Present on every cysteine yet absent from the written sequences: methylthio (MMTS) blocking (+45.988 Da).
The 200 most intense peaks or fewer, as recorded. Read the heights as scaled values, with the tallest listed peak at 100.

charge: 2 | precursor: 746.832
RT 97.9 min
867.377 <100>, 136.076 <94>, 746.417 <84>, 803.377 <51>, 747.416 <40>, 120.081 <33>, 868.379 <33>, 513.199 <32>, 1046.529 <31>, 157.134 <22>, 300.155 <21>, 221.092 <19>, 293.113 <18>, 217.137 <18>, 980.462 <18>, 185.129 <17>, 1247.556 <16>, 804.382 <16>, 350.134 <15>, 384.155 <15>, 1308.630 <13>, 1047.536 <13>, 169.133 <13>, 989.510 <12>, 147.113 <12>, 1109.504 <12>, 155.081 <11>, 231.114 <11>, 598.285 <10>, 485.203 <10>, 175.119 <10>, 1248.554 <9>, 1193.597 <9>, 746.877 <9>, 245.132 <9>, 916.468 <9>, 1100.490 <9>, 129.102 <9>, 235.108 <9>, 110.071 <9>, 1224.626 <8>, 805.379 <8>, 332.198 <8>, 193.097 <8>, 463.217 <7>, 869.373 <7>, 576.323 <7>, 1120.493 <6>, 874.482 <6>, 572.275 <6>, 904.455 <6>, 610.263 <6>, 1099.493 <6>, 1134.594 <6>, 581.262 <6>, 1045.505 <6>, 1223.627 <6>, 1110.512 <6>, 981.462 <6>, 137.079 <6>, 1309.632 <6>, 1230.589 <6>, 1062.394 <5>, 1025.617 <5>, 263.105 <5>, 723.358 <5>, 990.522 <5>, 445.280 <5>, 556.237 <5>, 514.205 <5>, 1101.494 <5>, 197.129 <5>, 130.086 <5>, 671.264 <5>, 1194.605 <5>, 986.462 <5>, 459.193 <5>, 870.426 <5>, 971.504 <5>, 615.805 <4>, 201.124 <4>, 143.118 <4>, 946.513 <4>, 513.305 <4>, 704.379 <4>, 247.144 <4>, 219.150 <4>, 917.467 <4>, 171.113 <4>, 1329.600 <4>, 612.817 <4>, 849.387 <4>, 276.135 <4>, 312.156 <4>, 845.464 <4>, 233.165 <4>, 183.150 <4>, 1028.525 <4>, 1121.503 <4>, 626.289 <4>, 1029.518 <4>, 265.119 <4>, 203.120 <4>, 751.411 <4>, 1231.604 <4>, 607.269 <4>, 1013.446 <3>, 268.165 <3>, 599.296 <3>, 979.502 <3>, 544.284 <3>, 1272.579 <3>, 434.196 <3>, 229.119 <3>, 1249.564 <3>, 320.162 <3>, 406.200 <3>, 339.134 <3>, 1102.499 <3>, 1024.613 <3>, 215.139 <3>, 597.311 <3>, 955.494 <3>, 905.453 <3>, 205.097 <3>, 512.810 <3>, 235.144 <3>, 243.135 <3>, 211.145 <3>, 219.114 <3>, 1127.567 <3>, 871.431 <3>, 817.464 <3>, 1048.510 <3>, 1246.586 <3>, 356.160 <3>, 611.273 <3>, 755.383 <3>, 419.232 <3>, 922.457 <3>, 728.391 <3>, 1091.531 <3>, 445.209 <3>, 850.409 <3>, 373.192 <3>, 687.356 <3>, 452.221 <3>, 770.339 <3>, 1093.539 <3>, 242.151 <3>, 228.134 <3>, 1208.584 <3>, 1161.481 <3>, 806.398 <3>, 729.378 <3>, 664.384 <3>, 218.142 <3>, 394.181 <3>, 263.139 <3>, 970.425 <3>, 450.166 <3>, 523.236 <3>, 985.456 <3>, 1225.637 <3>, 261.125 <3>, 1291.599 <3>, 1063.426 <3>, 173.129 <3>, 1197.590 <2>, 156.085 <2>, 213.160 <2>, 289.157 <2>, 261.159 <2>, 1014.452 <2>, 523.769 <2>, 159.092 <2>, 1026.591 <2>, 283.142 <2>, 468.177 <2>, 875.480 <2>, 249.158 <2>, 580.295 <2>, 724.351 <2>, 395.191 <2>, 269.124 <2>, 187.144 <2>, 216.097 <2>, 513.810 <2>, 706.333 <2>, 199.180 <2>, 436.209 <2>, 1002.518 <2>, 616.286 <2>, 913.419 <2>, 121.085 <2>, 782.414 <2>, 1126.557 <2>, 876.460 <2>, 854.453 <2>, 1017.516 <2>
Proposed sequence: YGYEIPVDM(+15.99)LCK (high, 99%)
Mods: oxidation on M9 | Calculated mass: 1491.6448 Da | Explained intensity: 38% | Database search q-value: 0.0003 | Protein's organism: Rattus norvegicus | Order not shown by the fragments: M9-C11
Interpreted peaks: y1-H2O (129.102), y1-NH3 (130.086), Y immonium (136.076), Y immonium isotope (137.079), y1 (147.113), a2 (193.097), b2 (221.092), int(PVD) (312.156), int(GYE) (350.134), a3 (356.160), b3 (384.155), int(YEI) (406.200), y7^2 (434.196), int(PVDM(+15.99)) (459.193), int(GYEI) (463.217), a4 (485.203), b4 (513.199), b4 isotope (514.205), y4 (556.237), int(PVDM(+15.99)L) (572.275), a5 (598.285), b5 (626.289), y5 (671.264), y6-CH4SO (706.333), y6 (770.339), y7-CH4SO (803.377), y7-CH4SO isotope (804.382), y7-CH4SO 2nd isotope (805.379), y7 (867.377), y7 isotope (868.379), y8-CH4SO (916.468), y8-CH4SO isotope (917.467), y8 (980.462), y8 isotope (981.462), y9-CH4SO (1045.505), y9 (1109.504), y9 isotope (1110.512), y10 (1272.579), y11 (1329.600)

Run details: Species sampled: Rattus norvegicus. Sample details: strain: BXH6 recombinant inbred; material: liver; genotype: Tuft1 nonsense mutant. Protease: trypsin. Measured on Orbitrap Exploris 480 (HCD).